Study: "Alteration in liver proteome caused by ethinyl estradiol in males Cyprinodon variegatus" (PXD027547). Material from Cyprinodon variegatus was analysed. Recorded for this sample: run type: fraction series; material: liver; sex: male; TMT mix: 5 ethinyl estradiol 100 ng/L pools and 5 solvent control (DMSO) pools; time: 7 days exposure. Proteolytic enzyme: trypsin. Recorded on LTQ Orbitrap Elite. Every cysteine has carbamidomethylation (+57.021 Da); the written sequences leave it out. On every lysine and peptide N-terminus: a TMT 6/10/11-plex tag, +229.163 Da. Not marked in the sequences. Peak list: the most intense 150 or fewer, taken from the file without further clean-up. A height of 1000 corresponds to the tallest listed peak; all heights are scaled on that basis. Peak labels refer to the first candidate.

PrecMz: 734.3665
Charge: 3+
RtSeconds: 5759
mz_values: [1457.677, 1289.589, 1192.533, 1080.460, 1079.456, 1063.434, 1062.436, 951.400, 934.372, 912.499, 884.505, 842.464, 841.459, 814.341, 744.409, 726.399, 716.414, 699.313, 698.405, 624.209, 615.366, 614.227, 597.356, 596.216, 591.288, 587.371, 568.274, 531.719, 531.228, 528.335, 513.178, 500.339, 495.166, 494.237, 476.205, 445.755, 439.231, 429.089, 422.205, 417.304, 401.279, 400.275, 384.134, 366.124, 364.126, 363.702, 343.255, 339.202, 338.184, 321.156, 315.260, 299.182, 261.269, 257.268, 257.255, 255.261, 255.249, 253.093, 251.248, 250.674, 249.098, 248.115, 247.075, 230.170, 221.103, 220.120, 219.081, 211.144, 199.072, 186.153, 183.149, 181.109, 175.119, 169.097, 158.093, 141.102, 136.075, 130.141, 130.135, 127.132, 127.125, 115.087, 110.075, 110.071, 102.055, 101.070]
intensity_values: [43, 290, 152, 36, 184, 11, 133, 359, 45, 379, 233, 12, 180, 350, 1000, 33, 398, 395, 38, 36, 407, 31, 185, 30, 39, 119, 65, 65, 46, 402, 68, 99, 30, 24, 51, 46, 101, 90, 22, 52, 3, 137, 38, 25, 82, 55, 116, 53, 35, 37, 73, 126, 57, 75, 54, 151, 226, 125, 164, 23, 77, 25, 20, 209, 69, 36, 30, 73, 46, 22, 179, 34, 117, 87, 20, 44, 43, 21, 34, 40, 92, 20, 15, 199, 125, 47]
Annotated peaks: [(101.070, "immonium Q"), (102.055, "immonium E"), (110.071, "immonium H"), (127.125, "reporter ion"), (127.132, "reporter ion"), (130.135, "reporter ion"), (130.141, "reporter ion"), (136.075, "immonium Y"), (141.102, "int PA-CO"), (158.093, "y_1-NH3"), (169.097, "int PA"), (175.119, "y_1"), (183.149, "int PL-CO"), (211.144, "int PL"), (219.081, "int DM-CO"), (220.120, "y_3^2"), (230.170, "tag ion"), (247.075, "int DM"), (253.093, "int HD"), (315.260, "a_1"), (321.156, "y_2-NH3"), (338.184, "y_2"), (339.202, "int PLQ"), (343.255, "b_1"), (384.134, "int HDM"), (400.275, "b_2"), (401.279, "b_2 13C"), (422.205, "y_3-NH3"), (439.231, "y_3"), (476.205, "y_7^2"), (494.237, "int LQHD"), (500.339, "a_3"), (513.178, "int HDME"), (528.335, "b_3"), (531.228, "y_8-H2O^2"), (531.719, "y_8-NH3^2"), (568.274, "y_4"), (587.371, "a_4"), (591.288, "int PLQHD"), (597.356, "b_4-H2O"), (615.366, "b_4"), (699.313, "y_5"), (716.414, "a_5"), (726.399, "b_5-H2O"), (744.409, "b_5"), (814.341, "y_6"), (841.459, "b_6"), (842.464, "b_6 13C"), (884.505, "a_7"), (912.499, "b_7"), (934.372, "y_7-NH3"), (951.400, "y_7"), (1062.436, "y_8-NH3"), (1063.434, "y_8-NH3 13C"), (1079.456, "y_8"), (1080.460, "y_8 13C"), (1192.533, "y_9"), (1289.589, "y_10"), (1457.677, "y_12")]
Peptide: LGQSEPAPLQHDMETYR (high)
Modifications: only the fixed ones; Chemical formula: C92[13C]4H150N25[15N]O31S; Precursor mass error: -0.4 ppm; Backbone bonds with an ion: 16 of 16; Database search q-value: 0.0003; Measured neutral mass: 2200.078 Da